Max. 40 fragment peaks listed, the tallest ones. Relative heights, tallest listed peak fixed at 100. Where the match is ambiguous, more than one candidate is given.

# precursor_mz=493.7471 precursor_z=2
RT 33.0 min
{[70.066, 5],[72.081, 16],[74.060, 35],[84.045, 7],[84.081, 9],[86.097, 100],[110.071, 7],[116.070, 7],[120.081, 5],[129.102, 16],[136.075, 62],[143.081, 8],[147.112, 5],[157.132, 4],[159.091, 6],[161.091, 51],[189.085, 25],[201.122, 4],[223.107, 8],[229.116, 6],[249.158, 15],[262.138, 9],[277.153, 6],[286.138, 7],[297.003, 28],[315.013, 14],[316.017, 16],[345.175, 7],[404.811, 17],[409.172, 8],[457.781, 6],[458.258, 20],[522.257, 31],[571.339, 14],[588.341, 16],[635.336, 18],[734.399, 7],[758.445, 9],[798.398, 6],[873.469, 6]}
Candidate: TSYILM(+15.99)DK
Certainty: firm
Modified residues: oxidation on M6
Theoretical neutral mass: 985.4790 Da
Error: +0.6 ppm
Intensity explained: 68%
Bond coverage: 6 of 7
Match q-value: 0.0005
Observed mass: 985.480 Da
Order taken from the database: T1-S2
Peak assignments:
a1 74.060
imm(K-17) 84.081
imm(L/I) 86.097
y1-18 129.102
imm(Y) 136.075
y1 147.112
a2 161.091
b2 189.085
int(YI-28) 249.158
y2 262.138
int(YI) 277.153
y3-64 345.175
y3 409.172
y4-64 458.258
y4 522.257
y5-64 571.339
y5 635.336
y6-64 734.399
y6 798.398

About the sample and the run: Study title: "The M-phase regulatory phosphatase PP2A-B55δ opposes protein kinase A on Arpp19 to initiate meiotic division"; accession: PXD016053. Source organism: Xenopus laevis. The study asks which phosphatase dephosphorylates Arpp19 at serine 109 to release Xenopus oocytes from prophase arrest in response to progesterone, and identifies PP2A-B55δ. Proteomic analysis by LC-MS/MS was used in support of this work. Digestion: trypsin. The instrument was Q Exactive Plus.